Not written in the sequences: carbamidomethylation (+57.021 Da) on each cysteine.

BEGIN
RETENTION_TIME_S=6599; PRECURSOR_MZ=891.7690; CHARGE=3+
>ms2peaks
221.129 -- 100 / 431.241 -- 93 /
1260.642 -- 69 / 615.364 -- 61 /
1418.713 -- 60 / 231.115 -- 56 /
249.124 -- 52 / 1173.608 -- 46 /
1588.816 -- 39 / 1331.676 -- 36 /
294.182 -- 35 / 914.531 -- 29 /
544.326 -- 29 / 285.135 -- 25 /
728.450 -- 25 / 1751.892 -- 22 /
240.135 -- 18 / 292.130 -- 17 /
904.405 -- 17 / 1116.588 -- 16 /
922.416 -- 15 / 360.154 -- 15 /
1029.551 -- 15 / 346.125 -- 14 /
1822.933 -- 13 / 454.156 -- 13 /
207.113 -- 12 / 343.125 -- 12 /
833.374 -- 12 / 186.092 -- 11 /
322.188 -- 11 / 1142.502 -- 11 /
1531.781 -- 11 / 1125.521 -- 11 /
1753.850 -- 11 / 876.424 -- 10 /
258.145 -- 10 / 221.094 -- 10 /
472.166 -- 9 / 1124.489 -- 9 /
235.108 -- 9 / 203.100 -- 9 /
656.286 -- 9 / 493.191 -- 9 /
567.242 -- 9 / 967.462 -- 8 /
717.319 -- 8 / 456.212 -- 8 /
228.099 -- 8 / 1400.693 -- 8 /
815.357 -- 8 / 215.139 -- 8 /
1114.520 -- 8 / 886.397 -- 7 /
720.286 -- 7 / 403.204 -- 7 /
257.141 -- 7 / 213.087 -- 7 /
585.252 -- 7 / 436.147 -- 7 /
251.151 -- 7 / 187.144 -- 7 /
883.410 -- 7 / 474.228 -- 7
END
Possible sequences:
1. FTEDGSTLAYGLSASGSDWIAIHFK, probability 99%
PTMs: none; Theoretical neutral mass: 2672.2758 Da; Explained intensity: 84%; Bonds covered: 18 of 24; Measured neutral mass: 2672.285 Da; Stretches of unproven order: F1-T2, E3-D4, G5-L8, F24-K25
Identified fragments:
187.144  internal-TL-CO
207.113  internal-AY-CO
215.139  internal-TL
221.094  internal-YG
221.129  a2
231.115  b2-H2O
235.108  internal-AY
240.135  internal-GLS-H2O
249.124  b2
251.151  internal-IH
257.141  internal-HF-CO
258.145  internal-GLS
285.135  internal-HF
292.130  internal-AYG
294.182  y2
322.188  internal-AIH
346.125  internal-TED
360.154  b3-H2O
431.241  y3
493.191  b4
544.326  y4
615.364  y5
720.286  b7-H2O
728.450  y6
833.374  b8-H2O
904.405  b9-H2O
914.531  y7
922.416  b9
1029.551  y8
1116.588  y9
1124.489  b11-H2O
1142.502  b11
1173.608  y10
1260.642  y11
1331.676  y12
1400.693  y13-H2O
1418.713  y13
1531.781  y14
1588.816  y15
1751.892  y16
1822.933  y17

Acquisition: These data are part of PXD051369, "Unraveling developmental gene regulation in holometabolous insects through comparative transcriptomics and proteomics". The sample originates from Bombyx mori. Recorded for this sample: material: whole animal; time: egg, freshly laid (white); stage: egg. Peptides were generated by digestion with trypsin. Run on Orbitrap Exploris 480, fragmented with HCD.